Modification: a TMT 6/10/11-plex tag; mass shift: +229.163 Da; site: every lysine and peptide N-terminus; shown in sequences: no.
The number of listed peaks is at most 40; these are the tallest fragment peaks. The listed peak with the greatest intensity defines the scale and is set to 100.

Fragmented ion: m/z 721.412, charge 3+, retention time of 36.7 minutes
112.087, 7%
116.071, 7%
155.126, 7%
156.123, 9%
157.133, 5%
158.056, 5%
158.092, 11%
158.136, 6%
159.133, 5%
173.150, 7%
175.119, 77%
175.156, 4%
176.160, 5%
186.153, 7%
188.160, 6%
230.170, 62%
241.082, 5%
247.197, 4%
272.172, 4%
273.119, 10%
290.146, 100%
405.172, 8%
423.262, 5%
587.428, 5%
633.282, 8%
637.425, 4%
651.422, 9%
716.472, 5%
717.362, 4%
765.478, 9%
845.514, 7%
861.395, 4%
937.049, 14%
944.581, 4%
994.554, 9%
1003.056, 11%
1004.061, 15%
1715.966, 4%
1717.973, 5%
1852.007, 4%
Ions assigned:
y2	290.15
y1	175.12
whole tag	230.17
b10^2	937.05
y1-NH3	158.09
y2-NH3	273.12
b5^2	651.42
b7^2	765.48
b11^2	994.55
y5	633.28
y3	405.17
b3	845.51
imm R-NH3	112.09
b2	716.47
b3^2	423.26
b1	587.43
b4	944.58
y7	861.40
First choice: KEEVKVEVEDDR (99%)
Modifications: only the fixed ones
Formula: C85[13C]12H163N20[15N]3O31
Monoisotopic mass: 2161.2199 Da
Matched intensity: 73%

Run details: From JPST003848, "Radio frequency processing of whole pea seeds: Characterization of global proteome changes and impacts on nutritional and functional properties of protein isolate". The origin of the sample is Lathyrus oleraceus subsp. oleraceus. Conditions of this sample: material: seed protein isolate. Digestion protease: trypsin. These are HCD spectra acquired on Q Exactive.